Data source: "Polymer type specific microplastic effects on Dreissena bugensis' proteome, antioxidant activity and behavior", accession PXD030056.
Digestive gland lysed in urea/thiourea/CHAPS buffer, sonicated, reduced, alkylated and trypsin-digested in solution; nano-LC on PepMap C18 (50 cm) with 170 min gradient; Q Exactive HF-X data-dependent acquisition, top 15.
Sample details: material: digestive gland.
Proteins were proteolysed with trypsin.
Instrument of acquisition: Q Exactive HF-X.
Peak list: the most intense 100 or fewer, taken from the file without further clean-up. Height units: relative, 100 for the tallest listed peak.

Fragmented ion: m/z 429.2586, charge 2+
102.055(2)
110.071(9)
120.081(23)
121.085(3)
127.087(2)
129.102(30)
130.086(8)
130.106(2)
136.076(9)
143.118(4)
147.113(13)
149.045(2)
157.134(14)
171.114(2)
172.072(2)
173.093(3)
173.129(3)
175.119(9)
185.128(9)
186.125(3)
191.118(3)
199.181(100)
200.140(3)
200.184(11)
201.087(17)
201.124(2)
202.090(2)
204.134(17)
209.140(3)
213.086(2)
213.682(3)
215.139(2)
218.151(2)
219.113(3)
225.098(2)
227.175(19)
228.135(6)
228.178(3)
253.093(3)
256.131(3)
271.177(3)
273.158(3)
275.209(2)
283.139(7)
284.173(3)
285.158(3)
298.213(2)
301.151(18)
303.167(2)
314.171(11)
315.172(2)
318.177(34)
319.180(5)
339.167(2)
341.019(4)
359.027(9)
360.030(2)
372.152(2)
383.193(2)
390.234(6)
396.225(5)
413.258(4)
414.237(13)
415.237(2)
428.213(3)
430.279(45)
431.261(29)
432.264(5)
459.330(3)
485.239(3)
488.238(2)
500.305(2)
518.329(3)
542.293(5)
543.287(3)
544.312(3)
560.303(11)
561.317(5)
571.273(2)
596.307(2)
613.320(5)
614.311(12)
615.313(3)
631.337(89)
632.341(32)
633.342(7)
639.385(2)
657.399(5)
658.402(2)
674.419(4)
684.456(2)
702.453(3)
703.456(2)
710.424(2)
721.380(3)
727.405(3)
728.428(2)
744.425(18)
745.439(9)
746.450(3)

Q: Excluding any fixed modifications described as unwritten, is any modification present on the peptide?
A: No reportable modification.

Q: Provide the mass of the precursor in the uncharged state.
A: Computed: 856.503 Da. Method: (m/z − 1.00728) × 2.

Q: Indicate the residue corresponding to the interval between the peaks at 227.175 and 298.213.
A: Between the peaks lies a gap of 71.038, matching alanine (A), for which the residue mass is 71.037.

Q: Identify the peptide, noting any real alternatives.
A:
  IIAELNGK (99%)

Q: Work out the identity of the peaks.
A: [(199.181, "a2"), (631.337, "y6"), (318.177, "y3"), (632.341, "y6 M+1"), (129.102, "y1-H2O"), (431.261, "y4"), (227.175, "b2"), (744.425, "y7"), (301.151, "y3-NH3"), (201.087, "internal AE"), (204.134, "y2"), (157.134, "internal IA-CO"), (147.113, "y1"), (414.237, "y4-NH3"), (614.311, "y6-NH3"), (314.171, "internal IAE"), (200.184, "a2 M+1"), (560.303, "y5"), (185.128, "internal IA"), (130.086, "y1-NH3"), (633.342, "y6 M+2"), (228.135, "internal LN"), (432.264, "y4 M+1"), (542.293, "y5-H2O"), (319.180, "y3 M+1"), (186.125, "y2-H2O"), (173.093, "internal AE-CO"), (228.178, "b2 M+1"), (200.140, "internal LN-CO"), (285.158, "internal LNG"), (615.313, "y6-NH3 M+1"), (727.405, "y7-NH3"), (428.213, "internal AELN"), (415.237, "y4-NH3 M+1"), (130.106, "y1-H2O M+1"), (298.213, "b3"), (315.172, "internal IAE M+1"), (102.055, "imm(E)"), (202.090, "internal AE M+1"), (172.072, "internal NG")]

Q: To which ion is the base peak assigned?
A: The signal at m/z 199.181 is annotated a2: the first 2 residues (II), charge 1+, minus CO.

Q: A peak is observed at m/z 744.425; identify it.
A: Peak m/z 744.425 -> y7: the last 7 residues (IAELNGK), charge 1+.

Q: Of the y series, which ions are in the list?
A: y1, y2, y3, y4, y5, y6 and y7.

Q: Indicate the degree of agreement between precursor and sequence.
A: Compared with the calculated m/z (429.2582), the error amounts to +1.0 ppm.